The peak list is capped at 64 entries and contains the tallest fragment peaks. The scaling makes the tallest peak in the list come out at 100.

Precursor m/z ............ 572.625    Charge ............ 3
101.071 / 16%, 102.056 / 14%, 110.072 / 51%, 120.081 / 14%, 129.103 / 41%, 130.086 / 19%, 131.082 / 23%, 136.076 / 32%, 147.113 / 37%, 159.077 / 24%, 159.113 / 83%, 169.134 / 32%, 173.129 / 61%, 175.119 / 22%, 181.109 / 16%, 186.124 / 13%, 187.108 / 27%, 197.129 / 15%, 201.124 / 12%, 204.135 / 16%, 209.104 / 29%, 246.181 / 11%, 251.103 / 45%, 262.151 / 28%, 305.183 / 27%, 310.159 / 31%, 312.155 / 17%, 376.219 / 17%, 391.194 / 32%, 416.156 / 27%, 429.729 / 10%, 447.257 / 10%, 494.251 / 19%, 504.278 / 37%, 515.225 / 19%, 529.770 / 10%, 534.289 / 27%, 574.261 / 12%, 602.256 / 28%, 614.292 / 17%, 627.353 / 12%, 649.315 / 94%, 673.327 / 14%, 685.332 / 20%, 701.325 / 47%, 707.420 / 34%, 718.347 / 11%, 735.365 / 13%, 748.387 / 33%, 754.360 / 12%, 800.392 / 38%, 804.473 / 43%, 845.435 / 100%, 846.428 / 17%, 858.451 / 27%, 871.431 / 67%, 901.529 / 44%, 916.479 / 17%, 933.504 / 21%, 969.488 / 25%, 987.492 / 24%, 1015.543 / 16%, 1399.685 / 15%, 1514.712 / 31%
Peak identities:
147.113: y1+
204.135: y2+
305.183: y3+
376.219: y4+
447.257: y5+
534.289: y6+
649.315: y7+
748.387: y8+
845.435: y9+
916.479: y10+
1015.543: y11+
187.108: b2+
602.256: b5+
701.325: b6+
800.392: b7+
871.431: b8+
129.103: y1-H2O+
130.086: y1-NH3+
186.124: y2-H2O+
159.113: a2+
574.261: a5+
673.327: a6+
131.082: int(SA-CO)
159.077: int(SA)
169.134: int(PV-CO)
197.129: int(PV)
312.155: int(PVD)
416.156: int(YDH)
515.225: int(VYDH)
110.072: Imm-H
136.076: Imm-Y
Potential peptides:
1) SVYDHVVAPVDSAATGK (99%)
Backbone bonds with an ion: 13 of 16
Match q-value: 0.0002
Neutral mass: 1714.853 Da
Order not fixed by the main ion series: S1-V2, Y3-H5

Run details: This one is from Trypanosoma brucei. Recorded for this sample: material: cells; time: bloodstream form. Digestion enzyme: trypsin. Spectra from Q Exactive. Fragment m/z values are singly charged equivalents where a charge could be assigned, and as recorded otherwise.